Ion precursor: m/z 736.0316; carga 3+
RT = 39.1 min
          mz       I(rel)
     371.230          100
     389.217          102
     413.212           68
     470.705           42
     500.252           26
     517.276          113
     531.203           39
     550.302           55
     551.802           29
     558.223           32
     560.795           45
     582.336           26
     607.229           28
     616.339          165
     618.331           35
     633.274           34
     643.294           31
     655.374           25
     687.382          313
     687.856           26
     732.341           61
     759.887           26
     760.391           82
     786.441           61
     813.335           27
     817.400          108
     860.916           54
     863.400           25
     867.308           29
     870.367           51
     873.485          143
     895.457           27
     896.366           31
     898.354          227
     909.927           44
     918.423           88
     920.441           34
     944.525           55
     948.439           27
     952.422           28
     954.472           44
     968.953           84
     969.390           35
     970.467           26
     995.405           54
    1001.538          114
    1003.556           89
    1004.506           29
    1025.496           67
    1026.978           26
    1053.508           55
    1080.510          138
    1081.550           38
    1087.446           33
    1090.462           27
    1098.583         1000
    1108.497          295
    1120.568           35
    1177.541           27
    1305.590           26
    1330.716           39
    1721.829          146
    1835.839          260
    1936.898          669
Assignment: GVITDSDGMPLPGASVAVQGGQK plus a sodium ion in place of a proton (+21.982 Da), site not determined (0.90)
Fragment ions: 371.230 (b4+), 389.217 (y4+), 500.252 (y5-NH3+), 517.276 (y5+), 616.339 (y6+), 687.382 (y7+), 786.441 (y8+), 817.400 (y17++), 860.916 (y18++), 870.367 (a9+), 873.485 (y9+), 898.354 (b9+), 909.927 (y19-NH3++), 918.423 (y19++), 944.525 (y10+), 968.953 (y20++), 995.405 (b10+), 1001.538 (y11+), 1025.496 (y21++), 1081.550 (y12-NH3+), 1098.583 (y12+), 1108.497 (b11+), 1835.839 (y19+), 1936.898 (y20+)

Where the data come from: The analysed material came from Flavobacterium johnsoniae. Protein digestion was performed with trypsin. The peptides were measured on timsTOF Pro.